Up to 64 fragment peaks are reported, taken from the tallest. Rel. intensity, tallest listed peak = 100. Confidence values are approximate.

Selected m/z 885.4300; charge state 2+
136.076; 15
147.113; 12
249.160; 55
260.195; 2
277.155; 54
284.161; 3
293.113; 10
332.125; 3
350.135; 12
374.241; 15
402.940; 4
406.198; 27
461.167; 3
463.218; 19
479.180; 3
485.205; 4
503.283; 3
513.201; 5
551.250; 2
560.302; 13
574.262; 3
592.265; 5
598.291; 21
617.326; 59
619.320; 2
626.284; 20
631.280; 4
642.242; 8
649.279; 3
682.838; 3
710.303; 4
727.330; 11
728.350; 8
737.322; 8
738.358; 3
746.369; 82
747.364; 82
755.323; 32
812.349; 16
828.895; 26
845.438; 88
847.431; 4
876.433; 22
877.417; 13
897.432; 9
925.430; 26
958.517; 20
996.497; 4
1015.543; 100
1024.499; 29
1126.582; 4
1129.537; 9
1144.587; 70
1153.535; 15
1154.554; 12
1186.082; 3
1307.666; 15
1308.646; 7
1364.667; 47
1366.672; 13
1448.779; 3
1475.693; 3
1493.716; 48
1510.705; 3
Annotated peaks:
147.113: y1
260.195: y2
374.241: y3
503.283: y4
560.302: y5
617.326: y6
746.369: y7
845.438: y8
958.517: y9
1015.543: y10
1144.587: y11
1364.667: y13
682.838: y13^2
1493.716: y14
747.364: y14^2
828.895: y15^2
277.155: b2
406.198: b3
463.218: b4
626.284: b5
755.323: b6
812.349: b7
925.430: b8
1024.499: b9
1153.535: b10
728.350: y7-H2O
1126.582: y11-H2O
1475.693: y14-H2O
738.358: y14-H2O^2
737.322: b6-H2O
249.160: a2
598.291: a5
727.330: a6
897.432: a8
876.433: precursor-H2O^2
293.113: YE internal
332.125: YEG-H2O internal
350.135: YEG internal
479.180: EGYE internal
513.201: YEGY internal
136.076: Imm-Y
Suggested sequence: IYEGYEGLVEGGENIK
Estimated probability: 90%
Modifications: none | Chemical formula: C79H120N18O28 | Calculated monoisotopic mass: 1768.8519 Da | Bond coverage: 15 of 15 | Source protein: ATP-dependent 6-phosphofructokinase, liver type (PFKL, P17858) | Location: 51-66 | Species: Homo sapiens | Observed mass: 1768.845 Da | Stretches of unproven order: none

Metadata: Organism: Homo sapiens. Fragment ions were generated by HCD.